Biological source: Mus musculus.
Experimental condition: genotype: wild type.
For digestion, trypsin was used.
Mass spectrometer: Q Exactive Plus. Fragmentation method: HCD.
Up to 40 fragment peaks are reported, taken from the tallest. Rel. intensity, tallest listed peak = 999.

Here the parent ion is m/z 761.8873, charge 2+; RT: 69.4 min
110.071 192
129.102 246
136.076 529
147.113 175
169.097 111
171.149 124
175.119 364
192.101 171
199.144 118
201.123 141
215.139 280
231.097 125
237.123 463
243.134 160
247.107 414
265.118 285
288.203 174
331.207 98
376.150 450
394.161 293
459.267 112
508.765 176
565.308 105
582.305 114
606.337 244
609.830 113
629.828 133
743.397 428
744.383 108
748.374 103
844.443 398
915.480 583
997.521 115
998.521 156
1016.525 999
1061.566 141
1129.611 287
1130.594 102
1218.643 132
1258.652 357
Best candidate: YTEITATHFQGVR [99%]
Modified residues: none; Precursor neutral mass: 1521.760 Da
Peak assignments:
110.071 192 H immonium
129.102 246 none
136.076 529 Y immonium
147.113 175 none
169.097 111 none
171.149 124 none
175.119 364 y1
192.101 171 none
199.144 118 none
201.123 141 none
215.139 280 int IT
231.097 125 int TE
237.123 463 a2
243.134 160 int EI
247.107 414 b2-H2O
265.118 285 b2
288.203 174 none
331.207 98 y3
376.150 450 b3-H2O
394.161 293 b3
459.267 112 y4
508.765 176 y9^2
565.308 105 y10^2
582.305 114 none
606.337 244 y5
609.830 113 none
629.828 133 y11^2
743.397 428 y6
744.383 108 none
748.374 103 none
844.443 398 y7
915.480 583 y8
997.521 115 none
998.521 156 y9-H2O
1016.525 999 y9
1061.566 141 none
1129.611 287 y10
1130.594 102 none
1218.643 132 none
1258.652 357 y11